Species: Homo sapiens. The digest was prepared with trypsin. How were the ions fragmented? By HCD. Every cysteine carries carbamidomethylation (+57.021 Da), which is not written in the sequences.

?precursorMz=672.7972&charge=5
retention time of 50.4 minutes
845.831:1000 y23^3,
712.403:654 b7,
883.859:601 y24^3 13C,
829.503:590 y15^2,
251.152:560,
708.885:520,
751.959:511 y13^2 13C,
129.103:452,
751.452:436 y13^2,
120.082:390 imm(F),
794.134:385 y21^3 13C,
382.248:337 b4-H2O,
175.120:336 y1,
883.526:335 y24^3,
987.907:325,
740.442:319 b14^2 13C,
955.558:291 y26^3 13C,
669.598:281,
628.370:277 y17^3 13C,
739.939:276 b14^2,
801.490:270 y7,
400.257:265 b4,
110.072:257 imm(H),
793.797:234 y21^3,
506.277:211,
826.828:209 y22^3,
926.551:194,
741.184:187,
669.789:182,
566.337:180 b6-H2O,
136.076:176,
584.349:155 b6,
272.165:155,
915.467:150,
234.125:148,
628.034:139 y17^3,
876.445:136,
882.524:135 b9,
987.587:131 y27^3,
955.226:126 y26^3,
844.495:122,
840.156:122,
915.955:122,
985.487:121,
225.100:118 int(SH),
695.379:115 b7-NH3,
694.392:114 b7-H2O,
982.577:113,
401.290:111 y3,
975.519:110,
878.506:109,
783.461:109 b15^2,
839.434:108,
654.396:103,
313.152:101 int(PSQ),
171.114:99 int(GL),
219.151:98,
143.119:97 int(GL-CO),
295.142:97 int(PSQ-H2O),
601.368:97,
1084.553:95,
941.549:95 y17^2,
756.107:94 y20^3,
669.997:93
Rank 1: KGLTPSQIGVILRDSHGVAQVRFVTGNKILR 0.99
PTMs: none
Molecular formula: C149H255N47O41
Calculated mass: 3358.9314 Da
Mass error: +5.4 ppm
Share of listed intensity explained: 66%
Backbone bonds with an ion: 15 of 30